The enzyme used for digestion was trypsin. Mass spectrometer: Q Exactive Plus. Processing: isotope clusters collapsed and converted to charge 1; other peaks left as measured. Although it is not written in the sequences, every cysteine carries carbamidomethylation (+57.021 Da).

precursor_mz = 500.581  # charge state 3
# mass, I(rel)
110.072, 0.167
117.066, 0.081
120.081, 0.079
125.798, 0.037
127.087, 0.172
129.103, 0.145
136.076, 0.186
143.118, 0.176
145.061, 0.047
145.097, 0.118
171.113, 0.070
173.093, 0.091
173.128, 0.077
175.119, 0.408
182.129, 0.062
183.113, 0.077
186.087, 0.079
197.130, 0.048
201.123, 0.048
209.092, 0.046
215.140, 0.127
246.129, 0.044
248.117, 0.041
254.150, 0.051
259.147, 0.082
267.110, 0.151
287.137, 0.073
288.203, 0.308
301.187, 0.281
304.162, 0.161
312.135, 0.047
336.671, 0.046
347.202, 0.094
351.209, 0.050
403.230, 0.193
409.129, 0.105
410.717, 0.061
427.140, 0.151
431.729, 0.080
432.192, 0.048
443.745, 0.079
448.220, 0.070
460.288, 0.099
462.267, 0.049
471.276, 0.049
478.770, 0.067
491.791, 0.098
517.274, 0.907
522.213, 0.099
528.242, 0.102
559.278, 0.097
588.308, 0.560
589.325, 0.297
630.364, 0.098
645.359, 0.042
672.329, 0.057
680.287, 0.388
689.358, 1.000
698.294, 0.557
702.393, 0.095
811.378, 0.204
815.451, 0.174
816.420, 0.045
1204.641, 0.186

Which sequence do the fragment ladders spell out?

The neutral mass is 1498.721 Da for the 3+ precursor at m/z 500.581.

y series, read from the C-terminus, beginning at water plus a proton (19.018):
y1 175.119: +156.101 = R
y2 304.162: +129.043 = E
y3 403.230: +99.068 = V
y4 517.274: +114.044 = N
y5 588.308: +71.034 = A
y6 689.358: +101.050 = T
From the final y ion to the full peptide (MH+): 810.37 = an open gap

We read the b series from the N-terminus, starting from a proton (1.007):
b2 267.110: +266.103 = possibly E + H
b3 427.140: +160.030 = C(+57.02)
b? 698.294: +271.154 = an open gap
b? 811.378: +113.084 = L/I

Together the steps give [266.103]C[271.154]LTANVER, with each open stretch written as its mass. Each L may be isoleucine.

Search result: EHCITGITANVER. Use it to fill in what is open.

- EH: calculated 266.102, observed 266.103
- ITG: calculated 271.153, observed 271.154
The peptide's calculated mass is 1498.720 Da.

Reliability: firm, 99%
Annotated peaks:
110.072	imm(H)
143.118	internal GI-CO
145.097	internal TA-CO
171.113	internal GI
173.093	internal TA
175.119	y1
186.087	internal AN
197.130	internal IT-H2O
215.140	internal IT
267.110	b2
287.137	y2-NH3
304.162	y2
312.135	b5-H2O(2+)
336.671	y6-NH3(2+)
403.230	y3
409.129	b3-H2O
427.140	b3
432.192	internal CITG
517.274	y4
522.213	b4-H2O
588.308	y5
672.329	y6-NH3
680.287	b6-H2O
689.358	y6
698.294	b6
811.378	b7